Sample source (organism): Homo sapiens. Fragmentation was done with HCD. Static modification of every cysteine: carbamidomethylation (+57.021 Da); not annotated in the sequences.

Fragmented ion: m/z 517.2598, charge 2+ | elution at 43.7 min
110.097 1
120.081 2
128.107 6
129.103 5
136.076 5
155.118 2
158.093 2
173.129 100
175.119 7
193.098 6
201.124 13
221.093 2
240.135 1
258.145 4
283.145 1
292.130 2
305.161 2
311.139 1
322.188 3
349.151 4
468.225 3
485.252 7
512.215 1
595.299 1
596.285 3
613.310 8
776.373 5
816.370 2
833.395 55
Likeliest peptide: TVGYQYFR
Confidence: confident
Mods: none | Monoisotopic mass: 1032.5029 Da | Protein match: Complement component C6 (C6, P13671) | Position in protein: 678-685 | Observed mass: 1032.505 Da | Residues whose order the peaks leave open: T1-V2
Fragment ions: 173.129: a2 | 833.395: y6 | 201.124: b2 | 613.310: y4 | 485.252: y3 | 175.119: y1 | 193.098: internal-GY-CO | 136.076: Imm-Y | 776.373: y5 | 349.151: internal-GYQ | 258.145: b3 | 468.225: y3-NH3 | 596.285: y4-NH3 | 322.188: y2 | 816.370: y6-NH3 | 305.161: y2-NH3 | 221.093: internal-GY | 292.130: internal-YQ | 120.081: Imm-F | 158.093: y1-NH3 | 512.215: internal-GYQY | 283.145: internal-YF-CO | 595.299: y4-H2O | 240.135: b3-H2O | 311.139: internal-YF